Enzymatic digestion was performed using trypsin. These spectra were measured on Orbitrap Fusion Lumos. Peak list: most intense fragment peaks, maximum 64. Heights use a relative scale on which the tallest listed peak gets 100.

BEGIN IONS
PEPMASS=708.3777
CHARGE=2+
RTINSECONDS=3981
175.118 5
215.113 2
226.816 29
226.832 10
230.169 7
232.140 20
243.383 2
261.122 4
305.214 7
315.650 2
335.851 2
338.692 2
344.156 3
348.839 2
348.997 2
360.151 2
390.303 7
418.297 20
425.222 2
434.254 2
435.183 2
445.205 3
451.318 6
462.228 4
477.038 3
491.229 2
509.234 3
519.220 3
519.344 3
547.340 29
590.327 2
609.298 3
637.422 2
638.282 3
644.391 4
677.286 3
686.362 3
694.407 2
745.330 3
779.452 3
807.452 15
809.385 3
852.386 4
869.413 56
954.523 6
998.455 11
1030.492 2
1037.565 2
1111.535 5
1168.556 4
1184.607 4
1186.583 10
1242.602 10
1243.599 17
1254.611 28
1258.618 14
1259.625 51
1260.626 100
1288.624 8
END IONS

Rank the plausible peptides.
(+304.21)-LEPYFTEGR
Conf.: confident, 99%
Alternatives: nothing close

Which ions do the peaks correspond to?
y1 175.118; y2 232.140; y4 462.228; y5 609.298; y7 869.413; y8 998.455; b1 418.297; b2 547.340; b3 644.391; b4 807.452; b5 954.523; b7 1184.607; y2-NH3 215.113; y3-NH3 344.156; y4-NH3 445.205; y7-NH3 852.386; b6-H2O 1037.565; a1 390.303; a2 519.344; internal-FTEG 435.183; internal-PYFT 509.234; internal-PYFTE 638.282; intact tag 305.214

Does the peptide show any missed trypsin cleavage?
No site was missed.

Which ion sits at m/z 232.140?
Peak m/z 232.140 -> y2: the last 2 residues (GR), charge 1+.

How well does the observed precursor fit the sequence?
Taking 708.3781 as the calculated m/z, the error equals -0.6 ppm.